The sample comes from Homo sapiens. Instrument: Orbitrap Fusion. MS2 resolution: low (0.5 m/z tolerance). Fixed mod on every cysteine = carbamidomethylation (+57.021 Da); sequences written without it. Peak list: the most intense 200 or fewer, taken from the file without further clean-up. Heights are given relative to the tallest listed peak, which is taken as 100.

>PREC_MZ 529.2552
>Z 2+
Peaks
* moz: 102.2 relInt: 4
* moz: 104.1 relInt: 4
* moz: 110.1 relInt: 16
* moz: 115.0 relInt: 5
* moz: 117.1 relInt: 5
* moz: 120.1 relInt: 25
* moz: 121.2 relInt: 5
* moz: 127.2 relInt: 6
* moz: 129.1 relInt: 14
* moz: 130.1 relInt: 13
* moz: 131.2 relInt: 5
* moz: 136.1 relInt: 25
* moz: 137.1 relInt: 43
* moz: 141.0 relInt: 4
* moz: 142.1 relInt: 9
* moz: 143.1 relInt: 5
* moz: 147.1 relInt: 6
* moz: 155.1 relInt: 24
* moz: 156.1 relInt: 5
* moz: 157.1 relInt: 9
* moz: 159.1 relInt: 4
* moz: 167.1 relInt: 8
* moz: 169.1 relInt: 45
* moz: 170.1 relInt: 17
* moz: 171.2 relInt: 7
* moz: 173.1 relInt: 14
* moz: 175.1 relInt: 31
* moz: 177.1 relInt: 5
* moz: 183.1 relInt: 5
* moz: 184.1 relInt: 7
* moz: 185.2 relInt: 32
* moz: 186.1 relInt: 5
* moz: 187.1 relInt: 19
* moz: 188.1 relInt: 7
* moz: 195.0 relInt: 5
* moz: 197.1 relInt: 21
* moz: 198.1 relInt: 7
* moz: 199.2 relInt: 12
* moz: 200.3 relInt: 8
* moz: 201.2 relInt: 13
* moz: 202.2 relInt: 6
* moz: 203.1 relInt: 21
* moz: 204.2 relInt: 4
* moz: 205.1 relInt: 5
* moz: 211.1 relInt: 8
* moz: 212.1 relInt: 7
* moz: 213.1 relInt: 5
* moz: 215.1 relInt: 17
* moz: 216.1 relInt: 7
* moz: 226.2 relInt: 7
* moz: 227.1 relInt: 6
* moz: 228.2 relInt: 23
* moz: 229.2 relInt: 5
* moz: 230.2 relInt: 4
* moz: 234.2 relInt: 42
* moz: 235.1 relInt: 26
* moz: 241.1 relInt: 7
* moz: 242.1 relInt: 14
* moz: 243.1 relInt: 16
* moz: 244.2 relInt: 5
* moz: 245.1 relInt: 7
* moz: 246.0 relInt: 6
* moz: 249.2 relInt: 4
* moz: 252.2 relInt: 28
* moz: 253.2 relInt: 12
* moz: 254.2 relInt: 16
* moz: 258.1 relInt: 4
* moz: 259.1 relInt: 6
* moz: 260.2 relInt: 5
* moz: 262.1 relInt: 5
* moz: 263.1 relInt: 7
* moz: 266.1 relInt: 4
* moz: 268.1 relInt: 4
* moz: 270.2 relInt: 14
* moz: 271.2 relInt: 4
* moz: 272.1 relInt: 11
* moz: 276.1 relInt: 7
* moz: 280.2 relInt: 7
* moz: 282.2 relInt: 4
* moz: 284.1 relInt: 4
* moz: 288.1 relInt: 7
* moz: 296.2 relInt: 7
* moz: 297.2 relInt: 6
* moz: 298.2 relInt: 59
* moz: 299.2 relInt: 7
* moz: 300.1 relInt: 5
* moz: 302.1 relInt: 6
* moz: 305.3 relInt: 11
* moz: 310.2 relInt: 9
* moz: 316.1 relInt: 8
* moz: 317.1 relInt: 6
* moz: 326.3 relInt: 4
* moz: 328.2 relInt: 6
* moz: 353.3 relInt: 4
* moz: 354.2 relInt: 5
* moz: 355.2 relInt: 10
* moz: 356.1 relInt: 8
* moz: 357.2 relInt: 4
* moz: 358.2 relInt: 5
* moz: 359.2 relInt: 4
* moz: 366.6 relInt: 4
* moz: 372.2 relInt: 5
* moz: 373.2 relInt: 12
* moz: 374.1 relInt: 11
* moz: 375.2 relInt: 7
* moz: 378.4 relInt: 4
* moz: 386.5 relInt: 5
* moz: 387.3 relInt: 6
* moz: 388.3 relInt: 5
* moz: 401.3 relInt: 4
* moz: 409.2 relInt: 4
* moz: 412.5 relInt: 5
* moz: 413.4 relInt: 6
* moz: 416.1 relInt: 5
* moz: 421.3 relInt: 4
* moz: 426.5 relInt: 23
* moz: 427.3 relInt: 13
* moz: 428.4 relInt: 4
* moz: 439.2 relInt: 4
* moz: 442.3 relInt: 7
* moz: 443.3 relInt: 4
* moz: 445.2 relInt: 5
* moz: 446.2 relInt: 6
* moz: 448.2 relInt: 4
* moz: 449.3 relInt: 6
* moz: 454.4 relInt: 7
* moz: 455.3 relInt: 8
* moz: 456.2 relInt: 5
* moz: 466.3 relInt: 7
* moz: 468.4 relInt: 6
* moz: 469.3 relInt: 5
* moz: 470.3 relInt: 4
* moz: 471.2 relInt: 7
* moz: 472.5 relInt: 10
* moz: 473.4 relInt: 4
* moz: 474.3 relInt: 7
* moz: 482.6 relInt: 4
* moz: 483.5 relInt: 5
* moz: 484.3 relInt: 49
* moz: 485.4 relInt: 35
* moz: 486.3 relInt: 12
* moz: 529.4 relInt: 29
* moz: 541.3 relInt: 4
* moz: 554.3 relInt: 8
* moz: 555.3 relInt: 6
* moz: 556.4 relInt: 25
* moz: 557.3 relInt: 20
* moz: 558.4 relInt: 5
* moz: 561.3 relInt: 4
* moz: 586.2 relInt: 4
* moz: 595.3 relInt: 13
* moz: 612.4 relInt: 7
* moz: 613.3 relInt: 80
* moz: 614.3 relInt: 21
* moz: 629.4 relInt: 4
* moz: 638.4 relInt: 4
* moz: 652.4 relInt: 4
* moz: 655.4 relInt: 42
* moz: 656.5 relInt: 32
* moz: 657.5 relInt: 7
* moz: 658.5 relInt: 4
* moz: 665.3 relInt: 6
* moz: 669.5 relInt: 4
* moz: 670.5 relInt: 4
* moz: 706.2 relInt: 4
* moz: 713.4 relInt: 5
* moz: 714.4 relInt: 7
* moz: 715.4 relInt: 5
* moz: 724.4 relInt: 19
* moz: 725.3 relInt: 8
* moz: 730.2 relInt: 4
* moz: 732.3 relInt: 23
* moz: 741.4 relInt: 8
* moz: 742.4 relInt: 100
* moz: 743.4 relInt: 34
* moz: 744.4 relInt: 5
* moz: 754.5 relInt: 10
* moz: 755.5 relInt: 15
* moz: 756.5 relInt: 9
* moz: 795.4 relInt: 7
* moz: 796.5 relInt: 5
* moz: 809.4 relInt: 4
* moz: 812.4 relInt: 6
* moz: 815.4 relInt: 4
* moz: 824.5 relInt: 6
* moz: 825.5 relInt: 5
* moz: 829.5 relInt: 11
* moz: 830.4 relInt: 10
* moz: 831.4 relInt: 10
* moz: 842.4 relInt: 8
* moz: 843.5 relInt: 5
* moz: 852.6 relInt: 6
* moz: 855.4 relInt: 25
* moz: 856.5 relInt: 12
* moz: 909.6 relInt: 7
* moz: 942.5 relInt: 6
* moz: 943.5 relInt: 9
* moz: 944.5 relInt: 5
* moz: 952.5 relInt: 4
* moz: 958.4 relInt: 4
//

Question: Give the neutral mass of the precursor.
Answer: Neutral mass: 1056.496 Da; formula: (m/z − 1.00728) × 2.

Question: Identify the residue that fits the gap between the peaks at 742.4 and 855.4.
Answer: The gap equals 113.0 and corresponds to leucine or isoleucine (L/I), which has a residue mass of 113.1.

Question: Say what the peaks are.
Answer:
y1	185.2
y2	298.2
y4	484.3
y5	613.3
y6	742.4
y7	855.4
y8	942.5
b2	203.1
b3	316.1
b4	445.2
y5-H2O	595.3
y6-H2O	724.4
a2	175.1
a3	288.1
a7	732.3
y5 isotope	614.3
y6 isotope	743.4
y7 isotope	856.5

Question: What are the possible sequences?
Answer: DSLEEGELR[+10.0083]
Posterior probability: 99%

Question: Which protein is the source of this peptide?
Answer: Cyclin-dependent kinase 11A (CDK11A, Q9UQ88), residues 46 to 54 (shared; other genes: 1).